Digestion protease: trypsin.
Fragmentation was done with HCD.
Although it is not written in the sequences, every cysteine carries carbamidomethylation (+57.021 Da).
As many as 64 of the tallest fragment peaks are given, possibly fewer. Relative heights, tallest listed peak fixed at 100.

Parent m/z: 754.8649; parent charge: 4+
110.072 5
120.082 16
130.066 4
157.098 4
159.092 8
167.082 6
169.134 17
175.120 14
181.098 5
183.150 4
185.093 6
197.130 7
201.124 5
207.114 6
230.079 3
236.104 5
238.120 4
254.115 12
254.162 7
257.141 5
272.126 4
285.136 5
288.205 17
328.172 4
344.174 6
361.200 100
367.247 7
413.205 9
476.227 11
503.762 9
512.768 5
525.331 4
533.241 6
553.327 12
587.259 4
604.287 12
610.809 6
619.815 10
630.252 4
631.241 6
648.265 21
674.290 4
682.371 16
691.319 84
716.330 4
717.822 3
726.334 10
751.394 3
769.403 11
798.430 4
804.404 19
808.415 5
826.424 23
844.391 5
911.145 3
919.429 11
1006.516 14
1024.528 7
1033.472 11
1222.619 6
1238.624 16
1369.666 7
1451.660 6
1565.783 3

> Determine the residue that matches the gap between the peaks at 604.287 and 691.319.
The spacing of 87.032 matches serine (S), whose residue mass is 87.032.

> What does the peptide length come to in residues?
It contains 26 residues.

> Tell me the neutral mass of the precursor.
Neutral mass: 3015.430 Da; formula: (m/z − 1.00728) × 4.

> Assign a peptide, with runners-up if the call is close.
RPLWESGPTVDMPVPSSFNDISQDWR [99%]

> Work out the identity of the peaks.
361.200,y2
691.319,y5
826.424,b7
648.265,internal PSSFND
804.404,y6
169.134,internal PV-CO
682.371,b5
120.082,imm F
1238.624,b11
175.120,y1
1006.516,b9-H2O
254.115,internal PSS-H2O
553.327,b4
604.287,y4
919.429,y7
769.403,b6
1033.472,y8
476.227,y3
619.815,b11 2+
726.334,y12 2+
503.762,b9-H2O 2+
413.205,internal PTVD
159.092,imm W
197.130,internal PV
1024.528,b9
254.162,b2
1369.666,b12
367.247,b3
533.241,internal PSSFN
185.093,internal PS
167.082,internal PS-H2O
1451.660,y12
610.809,b11-H2O 2+
344.174,y2-NH3
201.124,internal TV
808.415,b7-H2O
512.768,b9 2+
674.290,y5-NH3
157.098,internal PS-CO
587.259,y4-NH3
798.430,a7
328.172,internal MPV
525.331,a4
272.126,internal PSS
1565.783,b14
751.394,b6-H2O
230.079,internal ND
717.822,y12-NH3 2+

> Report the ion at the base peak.
Ion: y2. m/z: 361.200. Corresponds to the last 2 residues (WR), charge 1+.